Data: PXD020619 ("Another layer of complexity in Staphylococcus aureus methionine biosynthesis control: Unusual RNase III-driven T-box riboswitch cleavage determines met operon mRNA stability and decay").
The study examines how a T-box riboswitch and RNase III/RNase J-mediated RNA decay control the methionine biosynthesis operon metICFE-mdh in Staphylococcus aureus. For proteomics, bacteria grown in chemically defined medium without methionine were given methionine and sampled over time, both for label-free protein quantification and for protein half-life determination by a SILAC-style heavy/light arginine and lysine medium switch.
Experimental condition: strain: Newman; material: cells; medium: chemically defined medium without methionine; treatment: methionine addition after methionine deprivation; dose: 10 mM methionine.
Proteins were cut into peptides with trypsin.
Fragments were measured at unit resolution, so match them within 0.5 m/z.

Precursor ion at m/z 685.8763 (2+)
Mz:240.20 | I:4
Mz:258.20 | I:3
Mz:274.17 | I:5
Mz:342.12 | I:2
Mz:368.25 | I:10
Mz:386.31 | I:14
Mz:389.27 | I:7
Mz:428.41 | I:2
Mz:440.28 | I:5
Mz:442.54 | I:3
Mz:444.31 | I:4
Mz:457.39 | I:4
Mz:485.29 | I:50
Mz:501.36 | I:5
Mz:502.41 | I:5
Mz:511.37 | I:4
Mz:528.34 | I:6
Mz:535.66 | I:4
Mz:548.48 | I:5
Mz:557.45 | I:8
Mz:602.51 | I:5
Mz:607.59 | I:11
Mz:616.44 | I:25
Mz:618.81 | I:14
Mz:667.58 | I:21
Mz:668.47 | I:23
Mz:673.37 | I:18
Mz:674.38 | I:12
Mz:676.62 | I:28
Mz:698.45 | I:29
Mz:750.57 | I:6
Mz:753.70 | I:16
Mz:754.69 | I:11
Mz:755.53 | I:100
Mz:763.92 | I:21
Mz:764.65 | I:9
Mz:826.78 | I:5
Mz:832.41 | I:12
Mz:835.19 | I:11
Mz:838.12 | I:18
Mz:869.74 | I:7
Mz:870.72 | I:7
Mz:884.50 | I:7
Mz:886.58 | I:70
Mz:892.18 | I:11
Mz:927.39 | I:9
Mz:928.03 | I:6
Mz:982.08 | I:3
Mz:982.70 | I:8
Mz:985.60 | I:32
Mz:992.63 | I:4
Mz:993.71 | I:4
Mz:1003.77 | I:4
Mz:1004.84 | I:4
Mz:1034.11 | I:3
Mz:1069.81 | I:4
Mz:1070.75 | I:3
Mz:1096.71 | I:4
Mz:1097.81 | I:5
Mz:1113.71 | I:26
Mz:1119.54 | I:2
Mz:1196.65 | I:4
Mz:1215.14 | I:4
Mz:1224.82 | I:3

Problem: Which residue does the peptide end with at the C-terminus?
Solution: R = arginine.

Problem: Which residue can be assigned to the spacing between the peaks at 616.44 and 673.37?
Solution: With a residue mass of 57.02, glycine (G) matches the gap of 56.93.

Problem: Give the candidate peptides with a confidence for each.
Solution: [Carbamidomethyl]-VTQVMGPVIDVR
Posterior probability: 90%

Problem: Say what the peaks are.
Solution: 240.20 = b2-H2O; 258.20 = b2; 274.17 = y2; 368.25 = b3-H2O; 386.31 = b3; 389.27 = y3; 457.39 = a4; 485.29 = b4; 502.41 = y4; 557.45 = y10++; 616.44 = b5; 673.37 = b6; 698.45 = y6; 755.53 = y7; 886.58 = y8; 982.70 = b9; 985.60 = y9; 1096.71 = y10-NH3; 1113.71 = y10